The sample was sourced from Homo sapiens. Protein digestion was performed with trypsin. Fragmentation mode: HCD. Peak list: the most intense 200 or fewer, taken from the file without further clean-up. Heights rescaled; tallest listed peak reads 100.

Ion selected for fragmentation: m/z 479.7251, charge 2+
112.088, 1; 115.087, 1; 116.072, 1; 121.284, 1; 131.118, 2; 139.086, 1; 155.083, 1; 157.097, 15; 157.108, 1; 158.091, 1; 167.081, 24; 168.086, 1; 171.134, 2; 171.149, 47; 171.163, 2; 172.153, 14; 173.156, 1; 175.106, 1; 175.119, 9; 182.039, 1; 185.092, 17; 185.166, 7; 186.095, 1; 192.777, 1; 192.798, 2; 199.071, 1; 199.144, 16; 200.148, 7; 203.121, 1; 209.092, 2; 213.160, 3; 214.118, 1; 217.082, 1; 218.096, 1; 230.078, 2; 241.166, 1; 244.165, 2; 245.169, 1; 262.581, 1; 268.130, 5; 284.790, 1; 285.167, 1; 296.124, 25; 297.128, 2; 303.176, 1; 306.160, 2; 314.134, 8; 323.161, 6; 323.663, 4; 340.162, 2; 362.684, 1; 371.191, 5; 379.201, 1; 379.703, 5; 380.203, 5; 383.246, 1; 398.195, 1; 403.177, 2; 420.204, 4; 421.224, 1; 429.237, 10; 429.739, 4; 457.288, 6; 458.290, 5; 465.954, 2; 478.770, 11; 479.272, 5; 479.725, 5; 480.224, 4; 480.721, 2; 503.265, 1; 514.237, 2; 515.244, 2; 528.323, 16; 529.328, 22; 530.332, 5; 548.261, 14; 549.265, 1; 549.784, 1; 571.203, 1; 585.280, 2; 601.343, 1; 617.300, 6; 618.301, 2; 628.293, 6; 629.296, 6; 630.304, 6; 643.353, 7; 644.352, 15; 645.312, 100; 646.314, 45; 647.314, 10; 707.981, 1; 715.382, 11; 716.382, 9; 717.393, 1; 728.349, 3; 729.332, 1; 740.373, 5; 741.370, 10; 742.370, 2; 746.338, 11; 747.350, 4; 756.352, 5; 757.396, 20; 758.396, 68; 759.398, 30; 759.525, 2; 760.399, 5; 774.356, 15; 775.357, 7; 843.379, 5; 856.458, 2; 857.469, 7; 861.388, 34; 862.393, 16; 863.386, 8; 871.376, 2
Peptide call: PSEPGANMR, 0.99
Modifications: none; Theoretical neutral mass: 957.4338 Da; Mass error: +1.9 ppm; Intensity explained: 45%; Bonds covered: 7 of 8; Organism: Homo sapiens
Fragment ions:
m/z 175.119: y_1
m/z 306.160: y_2
m/z 420.204: y_3
m/z 548.261: y_5
m/z 645.312: y_6
m/z 323.161: y_6(2+)
m/z 774.356: y_7
m/z 861.388: y_8
m/z 185.092: b_2
m/z 314.134: b_3
m/z 157.108: y_1-18
m/z 158.091: y_1-17
m/z 403.177: y_3-17
m/z 628.293: y_6-17
m/z 756.352: y_7-18
m/z 843.379: y_8-18
m/z 167.081: b_2-18
m/z 296.124: b_3-18
m/z 157.097: a_2
m/z 479.725: prec(2+)
m/z 155.083: int. PG
m/z 199.071: int. SE-18
m/z 217.082: int. SE
m/z 340.162: int. PGAN
m/z 112.088: Imm-R-17
m/z 168.086: b_2-18 13C
m/z 186.095: b_2 13C
m/z 297.128: b_3-18 13C
m/z 323.663: y_6(2+) 13C
m/z 480.224: prec(2+) 13C
m/z 480.721: prec(2+) 13C2
m/z 549.265: y_5 13C
m/z 646.314: y_6 13C
m/z 647.314: y_6 13C2
m/z 775.357: y_7 13C
m/z 862.393: y_8 13C